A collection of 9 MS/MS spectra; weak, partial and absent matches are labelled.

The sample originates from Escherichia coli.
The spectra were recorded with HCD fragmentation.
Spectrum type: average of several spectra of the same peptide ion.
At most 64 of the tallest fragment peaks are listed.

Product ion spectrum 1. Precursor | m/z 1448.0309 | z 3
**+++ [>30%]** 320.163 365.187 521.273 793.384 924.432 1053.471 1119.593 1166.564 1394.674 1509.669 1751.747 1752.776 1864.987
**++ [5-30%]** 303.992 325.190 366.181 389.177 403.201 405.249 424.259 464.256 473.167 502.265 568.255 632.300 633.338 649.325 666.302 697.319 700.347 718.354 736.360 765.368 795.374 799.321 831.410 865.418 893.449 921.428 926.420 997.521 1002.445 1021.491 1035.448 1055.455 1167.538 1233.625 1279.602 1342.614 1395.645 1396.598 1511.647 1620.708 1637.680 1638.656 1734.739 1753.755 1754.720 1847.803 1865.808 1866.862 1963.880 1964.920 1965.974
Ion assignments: 365.19 y3 +SMK; 464.26 y4 +V; 521.27 y5 +G; 649.33 y6 +Q; 736.36 y7 +S; 793.38 y8 +G; 924.43 y9 +M; 1053.47 y10 +E; 1166.56 y11 +I; 1279.60 y12 +L; 1394.67 y13 +D; 1509.67 y14 +D; 1751.75 y16 +NQ; 1963.88 y18 +VI; 320.16 b3 +VYG; 633.34 b6 +LSL; 632.30 y6-NH3; 718.35 y7-H2O; 1035.45 y10-H2O; 1620.71 y15-NH3; 1734.74 y16-NH3; 1847.80 y17-NH3; 502.27 b5-H2O; 831.41 b8-H2O; 325.19 PQV internal; 424.26 PQVV internal; 473.17 NQDD internal; 666.30 PDEPQV internal; 1752.78 y16 iso1; 1753.76 y16 iso2
Peptide: VYGLSLSEFFSEPEKPDEPQVVINQDDLIEMGSQGVSMK, 0.90
Monoisotopic mass: 4341.0709 Da
Matched intensity: 63%

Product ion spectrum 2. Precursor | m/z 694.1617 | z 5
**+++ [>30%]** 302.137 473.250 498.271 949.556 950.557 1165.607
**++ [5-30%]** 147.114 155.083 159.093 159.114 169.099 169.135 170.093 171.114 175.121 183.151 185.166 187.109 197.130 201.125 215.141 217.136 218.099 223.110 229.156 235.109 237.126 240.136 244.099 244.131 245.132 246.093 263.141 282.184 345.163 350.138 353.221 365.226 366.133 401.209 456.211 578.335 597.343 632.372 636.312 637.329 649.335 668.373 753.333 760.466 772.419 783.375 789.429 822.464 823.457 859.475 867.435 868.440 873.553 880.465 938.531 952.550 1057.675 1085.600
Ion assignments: 175.12 y1 +R; 473.25 y4 +PNS; 237.13 y4^2; 636.31 y5 +Y; 783.38 y6 +F; 1165.61 y10; 868.44 y15^2; 366.13 b3 +YSD; 245.13 y2-NH3; 456.21 y4-NH3; 859.48 y15-H2O^2; 223.11 a2; 302.14 SVD internal; 350.14 SDF internal; 401.21 DTAL internal
Peptide: YSDFVISVDTALVHIAAAYHKPTLAFYPNSR, 0.60

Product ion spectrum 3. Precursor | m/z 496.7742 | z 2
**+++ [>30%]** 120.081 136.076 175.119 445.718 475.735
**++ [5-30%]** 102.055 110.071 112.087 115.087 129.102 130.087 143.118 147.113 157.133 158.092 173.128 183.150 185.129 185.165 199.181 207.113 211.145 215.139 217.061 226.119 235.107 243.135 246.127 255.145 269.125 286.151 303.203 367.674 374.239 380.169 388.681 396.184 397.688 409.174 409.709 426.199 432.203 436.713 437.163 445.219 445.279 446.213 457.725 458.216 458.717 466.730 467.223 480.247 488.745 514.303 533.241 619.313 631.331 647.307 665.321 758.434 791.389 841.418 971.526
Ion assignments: 147.11 y1 +K; 303.20 y3 +GV; 374.24 y4 +A; 445.28 y5 +A; 758.43 y8 +ALE; 235.11 b2 +F[Oxidation]A; 619.31 b6; 129.10 y1-H2O; 130.09 y1-NH3; 136.08 a1; 207.11 a2; 102.06 Imm-E; 120.08 Imm-F
Peptide: F[Oxidation]AALEAAGVK, 0.99
Monoisotopic mass: 991.5338 Da
Matched intensity: 25%

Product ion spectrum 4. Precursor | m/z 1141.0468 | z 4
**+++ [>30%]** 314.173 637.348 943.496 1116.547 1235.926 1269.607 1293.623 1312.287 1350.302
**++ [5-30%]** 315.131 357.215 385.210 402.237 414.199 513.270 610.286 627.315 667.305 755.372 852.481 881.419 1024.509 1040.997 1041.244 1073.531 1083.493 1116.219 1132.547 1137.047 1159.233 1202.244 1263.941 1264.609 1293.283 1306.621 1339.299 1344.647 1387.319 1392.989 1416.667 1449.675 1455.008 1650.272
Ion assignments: 637.35 y4; 881.42 y6 +ED; 1083.49 y8 +SD; 1024.51 y26^3; 1073.53 y27^3 +F; 1116.22 y29^3 +GA; 1159.23 y30^3 +E; 1202.24 y31^3 +E; 1235.93 y32^3 +T; 1269.61 y33^3 +T; 1293.28 y34^3 +A; 1312.29 y35^3 +G; 1350.30 y36^3 +N; 1392.99 y37^3 +Q; 1416.67 y38^3 +A; 1455.01 y39^3 +D; 314.17 b3 +VVD; 385.21 b4 +A; 513.27 b5 +Q; 627.32 b6 +N; 755.37 b8 +GA; 610.29 b6-NH3; 667.31 b7-NH3; 357.22 a4; 315.13 DAQ internal; 414.20 VDAQ internal; 1116.55 y29^3 iso1; 1293.62 y34^3 iso1
Peptide: VVDAQNGATTEEGAFALSRPLQAGAFNYTLNRDSDEDWYLR, 0.90
Monoisotopic mass: 4560.1582 Da
Matched intensity: 72%

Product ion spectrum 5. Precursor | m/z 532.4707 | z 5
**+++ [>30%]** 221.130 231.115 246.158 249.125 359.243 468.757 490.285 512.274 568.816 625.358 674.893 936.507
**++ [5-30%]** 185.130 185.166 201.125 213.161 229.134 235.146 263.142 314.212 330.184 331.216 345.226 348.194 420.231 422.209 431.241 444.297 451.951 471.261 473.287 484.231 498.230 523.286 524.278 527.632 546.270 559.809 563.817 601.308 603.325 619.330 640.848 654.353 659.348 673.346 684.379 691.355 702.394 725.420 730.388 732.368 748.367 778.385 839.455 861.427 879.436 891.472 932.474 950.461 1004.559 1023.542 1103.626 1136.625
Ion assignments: 246.16 y2 +AR; 359.24 y3 +I; 490.29 y4 +M; 619.33 y5 +E; 748.37 y6 +E; 263.14 b2 +VY; 498.23 b8^2; 229.13 y2-NH3; 601.31 y5-H2O; 659.35 b12-H2O^2; 235.15 a2
Peptide: VYYHHTGHIGGIKQATFEEMIAR, 0.90
Monoisotopic mass: 2657.3173 Da
Matched intensity: 21%

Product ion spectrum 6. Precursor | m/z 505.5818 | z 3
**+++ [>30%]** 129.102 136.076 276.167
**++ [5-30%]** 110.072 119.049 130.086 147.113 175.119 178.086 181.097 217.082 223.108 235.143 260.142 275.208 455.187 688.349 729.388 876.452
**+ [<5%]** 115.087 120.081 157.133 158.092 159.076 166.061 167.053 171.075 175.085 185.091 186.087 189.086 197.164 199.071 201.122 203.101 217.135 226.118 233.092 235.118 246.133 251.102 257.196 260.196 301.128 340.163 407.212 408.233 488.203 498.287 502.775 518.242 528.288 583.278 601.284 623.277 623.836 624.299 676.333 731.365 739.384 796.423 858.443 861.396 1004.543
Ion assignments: 147.11 y1 +K; 275.21 y2 +K; 729.39 y6; 876.45 y7 +F; 1004.54 y8 +K; 502.78 y8^2; 676.33 y11^2 +SEM; 251.10 b2 +YS; 129.10 y1-H2O; 130.09 y1-NH3; 257.20 y2-H2O; 858.44 y7-H2O; 624.30 y10-NH3^2; 233.09 b2-H2O; 223.11 a2; 189.09 SE-CO internal; 199.07 SE-H2O internal; 217.08 SE internal; 226.12 PQ internal; 260.14 MK internal; 276.17 KF internal; 340.16 PQN internal; 407.21 MKF internal; 455.19 PQND internal; 583.28 PQNDK internal; 120.08 Imm-F; 136.08 Imm-Y
Peptide: YSEMKFPQNDKK, 0.99
Monoisotopic mass: 1513.7235 Da
Matched intensity: 70%

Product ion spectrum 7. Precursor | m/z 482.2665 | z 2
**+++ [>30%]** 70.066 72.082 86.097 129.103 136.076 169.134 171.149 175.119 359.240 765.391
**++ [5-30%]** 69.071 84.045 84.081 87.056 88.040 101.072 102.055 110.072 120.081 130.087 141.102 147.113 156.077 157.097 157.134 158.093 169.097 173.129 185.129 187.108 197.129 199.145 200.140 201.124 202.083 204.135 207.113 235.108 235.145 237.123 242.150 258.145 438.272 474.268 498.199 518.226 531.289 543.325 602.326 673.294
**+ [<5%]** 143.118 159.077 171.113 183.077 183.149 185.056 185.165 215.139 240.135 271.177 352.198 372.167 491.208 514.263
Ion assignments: 175.12 y1 +R; 359.24 y3 +AL; 474.27 y4 +N[Deamidated]; 531.29 y5 +G; 602.33 y6 +A; 765.39 y7 +Y; 199.15 b2 +VV; 158.09 y1-NH3; 271.18 y2-NH3; 514.26 y5-NH3; 171.15 a2; 157.13 AL-CO internal; 185.13 AL internal; 207.11 YA-CO internal; 235.11 YA internal; 72.08 Imm-V; 86.10 Imm-L/I; 136.08 Imm-Y
Peptide: VVYAGN[Deamidated]ALR, 0.99
Monoisotopic mass: 962.5185 Da
Matched intensity: 52%

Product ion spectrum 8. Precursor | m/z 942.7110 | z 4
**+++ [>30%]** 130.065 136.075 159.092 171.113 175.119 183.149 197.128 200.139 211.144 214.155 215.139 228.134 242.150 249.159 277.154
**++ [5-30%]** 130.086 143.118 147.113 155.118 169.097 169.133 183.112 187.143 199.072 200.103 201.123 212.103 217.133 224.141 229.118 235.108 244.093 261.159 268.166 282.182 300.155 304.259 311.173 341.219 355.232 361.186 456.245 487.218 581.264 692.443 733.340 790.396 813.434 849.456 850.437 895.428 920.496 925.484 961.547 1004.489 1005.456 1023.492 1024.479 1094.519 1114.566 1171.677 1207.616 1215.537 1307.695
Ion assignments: 175.12 y1 +R; 361.19 y3 +AD; 581.26 y5 +GY; 895.43 y8 +SQV; 1023.49 y9 +Q; 1094.52 y10 +A; 1207.62 y11 +I; 277.15 b2 +YL; 790.40 y7-H2O; 1005.46 y9-H2O; 249.16 a2; 341.22 GVIA internal; 136.08 Imm-Y; 1024.48 y9 iso1
Peptide: YLLDGVIALVDAVHADEQM[Oxidation]N[Deamidated]QFTIAQSQVGYADR, 0.50

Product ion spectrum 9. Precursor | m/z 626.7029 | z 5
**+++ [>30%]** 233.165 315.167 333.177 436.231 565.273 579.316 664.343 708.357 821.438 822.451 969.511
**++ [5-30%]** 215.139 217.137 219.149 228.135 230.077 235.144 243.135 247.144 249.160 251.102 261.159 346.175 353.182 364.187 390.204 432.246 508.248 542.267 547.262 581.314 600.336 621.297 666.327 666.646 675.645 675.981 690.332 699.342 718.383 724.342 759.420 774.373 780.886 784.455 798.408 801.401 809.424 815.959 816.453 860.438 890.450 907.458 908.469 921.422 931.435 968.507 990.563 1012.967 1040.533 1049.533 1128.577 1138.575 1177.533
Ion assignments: 436.23 y3 +FNR; 565.27 y4 +E; 664.34 y5 +V; 542.27 b5; 724.34 b12^2; 780.89 b13^2 +I; 931.44 b15^2 +WD; 621.30 b15^3; 1012.97 b16^2 +Y; 675.65 b16^3; 547.26 y4-H2O; 759.42 y6-H2O; 675.98 b16^3 iso1
Peptide: YGAHIFHTNDKYIWDYVNDLVEFNR, 0.90
Monoisotopic mass: 3128.4781 Da
Matched intensity: 25%